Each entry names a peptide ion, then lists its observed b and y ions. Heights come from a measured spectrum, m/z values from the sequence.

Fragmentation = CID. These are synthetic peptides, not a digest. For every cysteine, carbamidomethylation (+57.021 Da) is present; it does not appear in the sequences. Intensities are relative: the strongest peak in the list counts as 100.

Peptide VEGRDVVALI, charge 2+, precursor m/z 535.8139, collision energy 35
229.118: 2 "b2"
245.186: 12 "y2"
279.138: 1 "b5(2+)"
286.140: 1 "b3"
316.223: 5 "y3"
378.206: 1 "b7(2+)"
393.248: 1 "y7(2+)"
413.725: 12 "b8(2+)"
415.292: 2 "y4"
442.241: 1 "b4"
470.267: 100 "b9(2+)"
486.280: 1 "y9(2+)"
514.360: 1 "y5"
557.268: 1 "b5"
629.387: 1 "y6"
656.336: 5 "b6"
755.405: 18 "b7"
785.488: 1 "y7"
826.442: 38 "b8"
842.509: 4 "y8"
939.526: 14 "b9"
971.552: 1 "y9"

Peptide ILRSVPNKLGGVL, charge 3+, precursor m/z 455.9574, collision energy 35
132.102: 5 "y1"
227.175: 2 "b2"
231.170: 1 "y2"
235.658: 1 "b4(2+)"
285.192: 9 "b5(2+)"
288.192: 1 "y3"
293.700: 1 "y6(2+)"
333.719: 9 "b6(2+)"
345.213: 1 "y4"
350.721: 1 "y7(2+)"
383.277: 5 "b3"
390.740: 6 "b7(2+)"
458.297: 1 "y5"
470.309: 2 "b4"
492.298: 1 "y10(2+)"
511.329: 4 "b9(2+)"
539.840: 2 "b10(2+)"
568.351: 7 "b11(2+)"
569.377: 100 "b5"
570.348: 48 "y11(2+)"
586.392: 4 "y6"
617.885: 5 "b12(2+)"
626.890: 6 "y12(2+)"
666.430: 36 "b6"
700.435: 6 "y7"
780.473: 4 "b7"
797.488: 18 "y8"
896.556: 1 "y9"
908.568: 1 "b8"
983.588: 1 "y10"
1021.652: 1 "b9"
1078.673: 1 "b10"

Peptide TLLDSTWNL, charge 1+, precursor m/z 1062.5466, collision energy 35
328.223: 1 "b3"
432.224: 5 "y3"
443.250: 15 "b4"
530.282: 13 "b5"
533.272: 11 "y4"
620.304: 10 "y5"
631.330: 37 "b6"
735.331: 23 "y6"
817.409: 86 "b7"
848.415: 46 "y7"
931.452: 100 "b8"
961.499: 2 "y8"

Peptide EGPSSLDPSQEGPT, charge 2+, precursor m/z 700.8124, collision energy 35
217.118: 4 "y2"
274.140: 5 "y3"
284.124: 1 "b3"
371.156: 3 "b4"
403.182: 6 "y4"
458.188: 2 "b5"
531.241: 6 "y5"
571.272: 25 "b6"
618.273: 4 "y6"
686.299: 71 "b7"
715.326: 100 "y7"
783.352: 2 "b8"
830.353: 47 "y8"
870.384: 7 "b9"
943.437: 5 "y9"
998.443: 15 "b10"
1030.469: 9 "y10"
1117.501: 1 "y11"
1127.485: 17 "b11"
1184.507: 14 "b12"
1214.554: 1 "y12"
1281.559: 1 "b13"

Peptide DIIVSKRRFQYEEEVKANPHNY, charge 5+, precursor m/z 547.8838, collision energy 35
265.622: 1 "y4(2+)"
271.504: 1 "b7(3+)"
281.808: 1 "y7(3+)"
296.124: 17 "y2"
314.831: 1 "y8(3+)"
322.643: 1 "y5(2+)"
323.538: 1 "b8(3+)"
328.703: 1 "b6(2+)"
342.202: 5 "b3"
415.247: 1 "b10(3+)"
441.271: 2 "b4"
443.874: 2 "y11(3+)"
469.602: 1 "b11(3+)"
471.743: 25 "y8(2+)"
512.616: 24 "b12(3+)"
530.236: 12 "y4"
536.265: 5 "y9(2+)"
540.914: 1 "y13(3+)"
555.630: 9 "b13(3+)"
558.338: 1 "b9(2+)"
589.937: 3 "y14(3+)"
622.367: 8 "b10(2+)"
641.971: 4 "y15(3+)"
644.279: 100 "y5"
656.398: 18 "b6"
715.316: 13 "y6"
736.059: 3 "b18(3+)"
746.839: 1 "y12(2+)"
765.714: 1 "y18(3+)"
768.410: 14 "b19(3+)"
768.420: 14 "b12(2+)"
798.737: 1 "y19(3+)"
810.868: 1 "y13(2+)"
812.499: 1 "b7"
814.096: 4 "b20(3+)"
832.941: 28 "b13(2+)"
836.431: 1 "y20(3+)"
843.411: 2 "y7"
852.110: 1 "b21(3+)"
884.402: 1 "y14(2+)"
897.463: 7 "b14(2+)"
942.479: 1 "y8"
946.997: 7 "b15(2+)"
962.453: 1 "y15(2+)"
968.600: 1 "b8"
1040.503: 1 "y16(2+)"
1046.563: 1 "b17(2+)"
1071.522: 1 "y9"
1148.067: 1 "y18(2+)"
1406.790: 1 "b11"
1535.833: 1 "b12"

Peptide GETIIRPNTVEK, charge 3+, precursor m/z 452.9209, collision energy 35
138.581: 1 "y2(2+)"
147.113: 1 "y1"
187.071: 3 "b2"
188.116: 1 "y3(2+)"
276.155: 1 "y2"
288.119: 1 "b3"
335.698: 2 "b6(2+)"
344.187: 1 "y6(2+)"
375.224: 1 "y3"
384.224: 1 "b7(2+)"
401.203: 2 "b4"
422.238: 2 "y7(2+)"
441.246: 100 "b8(2+)"
476.271: 1 "y4"
478.780: 12 "y8(2+)"
491.769: 1 "b9(2+)"
514.287: 1 "b5"
535.322: 6 "y9(2+)"
541.304: 1 "b10(2+)"
585.846: 18 "y10(2+)"
590.314: 1 "y5"
605.825: 1 "b11(2+)"
670.388: 1 "b6"
687.367: 1 "y6"
881.484: 1 "b8"
982.532: 1 "b9"
1299.727: 1 "y11"

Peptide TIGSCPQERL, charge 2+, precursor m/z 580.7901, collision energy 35
215.139: 14 "b2"
272.160: 3 "b3"
288.203: 5 "y2"
321.682: 1 "y5(2+)"
359.193: 3 "b4"
401.697: 8 "y6(2+)"
417.246: 5 "y3"
445.213: 2 "y7(2+)"
473.724: 39 "y8(2+)"
515.243: 10 "b9(2+)"
519.223: 12 "b5"
530.266: 6 "y9(2+)"
545.304: 3 "y4"
616.276: 1 "b6"
642.357: 78 "y5"
744.334: 2 "b7"
802.388: 20 "y6"
873.377: 3 "b8"
889.420: 9 "y7"
946.441: 100 "y8"
1029.478: 1 "b9"
1059.525: 1 "y9"

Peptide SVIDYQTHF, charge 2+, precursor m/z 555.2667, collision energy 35
166.086: 5 "y1"
187.108: 24 "b2"
266.629: 1 "y4(2+)"
300.192: 13 "b3"
303.145: 3 "y2"
348.161: 1 "y5(2+)"
404.193: 8 "y3"
415.219: 9 "b4"
462.217: 80 "y7(2+)"
472.727: 35 "b8(2+)"
532.251: 19 "y4"
578.282: 5 "b5"
695.315: 20 "y5"
706.341: 4 "b6"
807.388: 2 "b7"
810.342: 51 "y6"
923.426: 100 "y7"
944.447: 7 "b8"
1022.494: 1 "y8"

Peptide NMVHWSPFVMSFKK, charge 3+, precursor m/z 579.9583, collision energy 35
211.642: 1 "y3(2+)"
246.091: 11 "b2"
255.158: 1 "y4(2+)"
275.208: 1 "y2"
320.678: 7 "y5(2+)"
345.159: 14 "b3"
370.212: 10 "y6(2+)"
378.168: 2 "b6(2+)"
422.276: 5 "y3"
426.695: 5 "b7(2+)"
482.218: 9 "b4"
492.273: 31 "y8(2+)"
500.229: 17 "b8(2+)"
509.308: 26 "y4"
535.789: 16 "y9(2+)"
549.763: 23 "b9(2+)"
615.283: 2 "b10(2+)"
628.828: 25 "y10(2+)"
640.349: 44 "y5"
658.799: 3 "b11(2+)"
668.297: 4 "b5"
697.358: 90 "y11(2+)"
732.334: 2 "b12(2+)"
739.417: 28 "y6"
746.892: 100 "y12(2+)"
755.329: 25 "b6"
796.381: 4 "b13(2+)"
812.412: 8 "y13(2+)"
852.382: 1 "b7"
886.486: 6 "y7"
983.538: 7 "y8"
999.451: 19 "b8"
1070.570: 2 "y9"
1098.519: 8 "b9"
1229.559: 1 "b10"
1256.650: 3 "y10"
1316.591: 1 "b11"
1463.660: 1 "b12"

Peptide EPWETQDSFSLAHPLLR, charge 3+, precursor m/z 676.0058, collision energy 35
227.103: 1 "b2"
288.203: 5 "y2"
318.203: 4 "y5(2+)"
353.722: 1 "y6(2+)"
401.287: 1 "y3"
410.264: 5 "y7(2+)"
413.182: 1 "b3"
453.780: 22 "y8(2+)"
498.340: 16 "y4"
527.314: 15 "y9(2+)"
542.225: 1 "b4"
570.830: 36 "y10(2+)"
628.343: 100 "y11(2+)"
635.399: 12 "y5"
643.272: 7 "b5"
706.436: 8 "y6"
764.839: 2 "b13(2+)"
819.520: 4 "y7"
869.907: 6 "b15(2+)"
886.358: 1 "b7"
900.457: 73 "y15(2+)"
906.552: 3 "y8"
926.449: 1 "b16(2+)"
1053.620: 1 "y9"
1120.458: 1 "b9"
1140.652: 1 "y10"
1207.490: 1 "b10"
1255.679: 1 "y11"
1391.611: 1 "b12"
1625.723: 1 "b14"